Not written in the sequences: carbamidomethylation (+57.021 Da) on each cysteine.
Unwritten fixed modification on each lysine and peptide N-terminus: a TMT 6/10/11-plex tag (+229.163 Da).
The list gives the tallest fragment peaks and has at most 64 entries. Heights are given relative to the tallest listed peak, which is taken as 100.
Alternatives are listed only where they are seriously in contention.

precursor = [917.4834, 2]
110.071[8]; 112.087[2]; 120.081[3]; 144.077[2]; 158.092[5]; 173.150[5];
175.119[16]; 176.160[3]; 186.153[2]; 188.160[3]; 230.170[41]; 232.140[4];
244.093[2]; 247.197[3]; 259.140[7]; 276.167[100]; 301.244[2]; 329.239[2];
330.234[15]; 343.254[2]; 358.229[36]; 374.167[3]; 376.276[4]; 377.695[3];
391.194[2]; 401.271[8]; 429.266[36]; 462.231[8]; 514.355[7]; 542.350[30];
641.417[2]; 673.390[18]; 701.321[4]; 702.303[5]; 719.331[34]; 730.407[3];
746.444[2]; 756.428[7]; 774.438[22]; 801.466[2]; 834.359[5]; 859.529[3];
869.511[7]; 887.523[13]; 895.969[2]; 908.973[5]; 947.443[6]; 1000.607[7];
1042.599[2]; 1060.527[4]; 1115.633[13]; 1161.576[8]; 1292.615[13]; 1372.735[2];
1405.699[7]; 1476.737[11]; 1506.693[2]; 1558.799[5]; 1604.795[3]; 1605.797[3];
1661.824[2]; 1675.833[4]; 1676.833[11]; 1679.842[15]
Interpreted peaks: 112.087 (imm. R-NH3), 158.092 (y1-NH3), 175.119 (y1), 230.170 (whole tag), 244.093 (int(DQ)), 259.140 (y2-NH3), 276.167 (y2), 330.234 (a1), 358.229 (b1), 374.167 (y3-NH3), 391.194 (y3), 401.271 (a2), 429.266 (b2), 462.231 (y4), 514.355 (a3), 542.350 (b3), 673.390 (b4), 701.321 (y6-H2O), 702.303 (y6-NH3), 719.331 (y6), 746.444 (a5), 756.428 (b5-H2O), 774.438 (b5), 834.359 (y7), 859.529 (a6), 869.511 (b6-H2O), 887.523 (b6), 908.973 (prec-NH3 2+), 947.443 (y8), 1000.607 (b7), 1060.527 (y9), 1115.633 (b8), 1161.576 (y10), 1292.615 (y11), 1372.735 (b10), 1405.699 (y12), 1476.737 (y13), 1558.799 (b12)
Candidate sequences: {"QAIMTILDQEADTR": "99%"}
PTMs: only the fixed ones
Formula: C74[13C]4H133N20[15N]O27S
Calculated mass: 1832.9505 Da
Matched intensity: 84%
Bonds covered: 12 of 13
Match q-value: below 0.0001
Source protein: Meprin A subunit alpha (Mep1a, P28825)
Position in protein: 506-519
Protein's organism: Mus musculus
Neutral mass: 1832.952 Da
Residues whose order the peaks leave open: Q9-E10

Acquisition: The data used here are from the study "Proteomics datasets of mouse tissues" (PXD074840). Sample: Mus musculus. The sample: strain: C57BL/6N; sex: male and female mixed in TMT set. Enzyme used for proteolysis: trypsin. Note that the data were acquired on Orbitrap Exploris 240 with HCD fragmentation.